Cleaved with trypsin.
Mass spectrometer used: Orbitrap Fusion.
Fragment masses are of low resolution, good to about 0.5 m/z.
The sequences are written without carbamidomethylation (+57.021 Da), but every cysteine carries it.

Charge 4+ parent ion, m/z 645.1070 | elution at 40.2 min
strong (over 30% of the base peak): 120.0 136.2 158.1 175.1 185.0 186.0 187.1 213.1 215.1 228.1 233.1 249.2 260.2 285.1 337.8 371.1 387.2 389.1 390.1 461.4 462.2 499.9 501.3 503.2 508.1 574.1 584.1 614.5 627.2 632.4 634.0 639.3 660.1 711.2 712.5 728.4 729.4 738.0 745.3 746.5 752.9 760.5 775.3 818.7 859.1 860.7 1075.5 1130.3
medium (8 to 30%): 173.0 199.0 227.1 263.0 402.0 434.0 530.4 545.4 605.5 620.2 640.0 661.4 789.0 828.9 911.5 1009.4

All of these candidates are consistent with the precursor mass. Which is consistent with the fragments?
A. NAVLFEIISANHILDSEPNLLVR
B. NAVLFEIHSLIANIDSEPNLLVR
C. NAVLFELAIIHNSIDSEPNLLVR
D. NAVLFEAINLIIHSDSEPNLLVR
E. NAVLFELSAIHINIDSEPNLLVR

Answer: D

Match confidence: 99%
Fragment matches: imm(F) at 120.0 | a2 at 158.1 | y1 at 175.1 | b2 at 186.0 | b3 at 285.1 | y3 at 387.2 | b5 at 545.4 | y5 at 614.5 | y11^2+ at 634.0 | b7 at 745.3 | y15^2+ at 860.7